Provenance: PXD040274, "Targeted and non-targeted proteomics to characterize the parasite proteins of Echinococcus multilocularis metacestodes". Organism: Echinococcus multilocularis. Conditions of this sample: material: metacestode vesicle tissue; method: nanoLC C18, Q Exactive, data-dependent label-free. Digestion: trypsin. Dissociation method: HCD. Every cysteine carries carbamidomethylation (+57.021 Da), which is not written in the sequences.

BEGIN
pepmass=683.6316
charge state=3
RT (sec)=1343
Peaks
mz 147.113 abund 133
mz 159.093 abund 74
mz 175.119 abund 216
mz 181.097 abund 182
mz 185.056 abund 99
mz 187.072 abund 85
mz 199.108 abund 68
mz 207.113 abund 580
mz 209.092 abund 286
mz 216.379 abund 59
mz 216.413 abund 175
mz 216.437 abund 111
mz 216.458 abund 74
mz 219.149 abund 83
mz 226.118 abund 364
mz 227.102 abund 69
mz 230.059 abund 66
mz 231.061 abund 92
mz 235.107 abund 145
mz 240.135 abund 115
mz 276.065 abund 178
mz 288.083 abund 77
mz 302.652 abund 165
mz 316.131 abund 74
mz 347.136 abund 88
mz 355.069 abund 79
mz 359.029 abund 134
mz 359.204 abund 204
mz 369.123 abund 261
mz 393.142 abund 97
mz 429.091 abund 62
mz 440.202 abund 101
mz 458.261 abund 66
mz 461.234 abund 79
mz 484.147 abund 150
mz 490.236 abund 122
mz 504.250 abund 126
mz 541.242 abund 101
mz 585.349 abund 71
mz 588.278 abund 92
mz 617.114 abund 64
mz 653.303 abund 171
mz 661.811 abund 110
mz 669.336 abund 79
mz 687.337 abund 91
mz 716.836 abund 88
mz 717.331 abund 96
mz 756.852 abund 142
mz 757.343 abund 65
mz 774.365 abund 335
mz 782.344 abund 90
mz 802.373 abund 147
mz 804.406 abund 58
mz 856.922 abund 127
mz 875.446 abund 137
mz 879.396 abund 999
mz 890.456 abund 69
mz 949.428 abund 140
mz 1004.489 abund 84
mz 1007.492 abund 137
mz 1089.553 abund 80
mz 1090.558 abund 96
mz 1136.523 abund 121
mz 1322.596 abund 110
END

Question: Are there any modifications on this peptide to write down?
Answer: None to report.

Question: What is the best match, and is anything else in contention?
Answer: EPCDPQWEKPEYSNGGR
Est. probability: 0.99

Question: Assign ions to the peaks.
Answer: [(159.093, "Imm-W"), (175.119, "y1"), (199.108, "a2"), (209.092, "b2-H2O"), (226.118, "PQ internal"), (227.102, "b2"), (276.065, "CD internal"), (316.131, "WE internal"), (369.123, "b3-H2O"), (440.202, "y8(2+)"), (484.147, "b4-H2O"), (490.236, "y5"), (504.250, "y9(2+)"), (541.242, "PQWE internal"), (653.303, "y6"), (661.811, "y11(2+)"), (669.336, "PQWEK internal"), (716.836, "y12-H2O(2+)"), (717.331, "y12-NH3(2+)"), (774.365, "y13(2+)"), (782.344, "y7"), (879.396, "y8"), (1007.492, "y9"), (1136.523, "y10")]